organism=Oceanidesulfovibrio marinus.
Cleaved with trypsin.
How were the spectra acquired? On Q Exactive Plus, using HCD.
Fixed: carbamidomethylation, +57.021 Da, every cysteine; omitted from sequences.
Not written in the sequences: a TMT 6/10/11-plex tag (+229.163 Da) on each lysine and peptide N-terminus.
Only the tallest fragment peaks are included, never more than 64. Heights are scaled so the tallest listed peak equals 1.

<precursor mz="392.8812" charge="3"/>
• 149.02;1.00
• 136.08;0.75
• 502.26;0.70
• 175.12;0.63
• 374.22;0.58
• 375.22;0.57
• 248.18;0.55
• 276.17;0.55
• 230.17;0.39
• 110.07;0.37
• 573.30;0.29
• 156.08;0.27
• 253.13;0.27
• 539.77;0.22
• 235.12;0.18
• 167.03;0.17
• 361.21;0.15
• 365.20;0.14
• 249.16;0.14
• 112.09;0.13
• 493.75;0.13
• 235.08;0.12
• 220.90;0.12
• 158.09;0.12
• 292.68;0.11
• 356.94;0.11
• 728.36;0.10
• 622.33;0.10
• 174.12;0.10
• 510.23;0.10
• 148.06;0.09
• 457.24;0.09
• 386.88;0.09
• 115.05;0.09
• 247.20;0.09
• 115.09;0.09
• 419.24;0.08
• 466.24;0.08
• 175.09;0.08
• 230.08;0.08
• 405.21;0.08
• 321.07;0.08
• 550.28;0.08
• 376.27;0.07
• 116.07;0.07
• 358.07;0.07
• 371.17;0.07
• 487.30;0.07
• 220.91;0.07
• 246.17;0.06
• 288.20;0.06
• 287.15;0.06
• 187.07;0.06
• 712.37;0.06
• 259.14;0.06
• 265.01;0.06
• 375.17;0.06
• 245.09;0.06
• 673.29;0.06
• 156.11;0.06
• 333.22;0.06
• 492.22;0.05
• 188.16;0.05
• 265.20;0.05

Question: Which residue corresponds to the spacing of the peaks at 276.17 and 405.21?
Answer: The distance between the peaks is 129.04, which fits the residue mass of glutamate (E), 129.04.

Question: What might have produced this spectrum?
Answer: W[+31.9898]RPAETR (prob. 90%)

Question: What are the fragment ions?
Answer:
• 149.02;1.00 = unknown
• 136.08;0.75 = unknown
• 502.26;0.70 = unknown
• 175.12;0.63 = y1
• 374.22;0.58 = unknown
• 375.22;0.57 = unknown
• 248.18;0.55 = unknown
• 276.17;0.55 = y2
• 230.17;0.39 = intact tag
• 110.07;0.37 = unknown
• 573.30;0.29 = y5
• 156.08;0.27 = unknown
• 253.13;0.27 = unknown
• 539.77;0.22 = unknown
• 235.12;0.18 = unknown
• 167.03;0.17 = unknown
• 361.21;0.15 = unknown
• 365.20;0.14 = y6++
• 249.16;0.14 = unknown
• 112.09;0.13 = Imm-R-NH3
• 493.75;0.13 = unknown
• 235.08;0.12 = unknown
• 220.90;0.12 = unknown
• 158.09;0.12 = y1-NH3
• 292.68;0.11 = unknown
• 356.94;0.11 = unknown
• 728.36;0.10 = unknown
• 622.33;0.10 = unknown
• 174.12;0.10 = unknown
• 510.23;0.10 = unknown
• 148.06;0.09 = unknown
• 457.24;0.09 = unknown
• 386.88;0.09 = prec-H2O+++
• 115.05;0.09 = unknown
• 247.20;0.09 = unknown
• 115.09;0.09 = unknown
• 419.24;0.08 = unknown
• 466.24;0.08 = unknown
• 175.09;0.08 = unknown
• 230.08;0.08 = unknown
• 405.21;0.08 = y3
• 321.07;0.08 = unknown
• 550.28;0.08 = unknown
• 376.27;0.07 = unknown
• 116.07;0.07 = unknown
• 358.07;0.07 = unknown
• 371.17;0.07 = unknown
• 487.30;0.07 = unknown
• 220.91;0.07 = unknown
• 246.17;0.06 = unknown
• 288.20;0.06 = unknown
• 287.15;0.06 = y5++
• 187.07;0.06 = unknown
• 712.37;0.06 = y6-NH3
• 259.14;0.06 = y2-NH3
• 265.01;0.06 = unknown
• 375.17;0.06 = unknown
• 245.09;0.06 = unknown
• 673.29;0.06 = unknown
• 156.11;0.06 = unknown
• 333.22;0.06 = unknown
• 492.22;0.05 = unknown
• 188.16;0.05 = unknown
• 265.20;0.05 = unknown

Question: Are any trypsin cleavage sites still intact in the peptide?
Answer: No site was missed.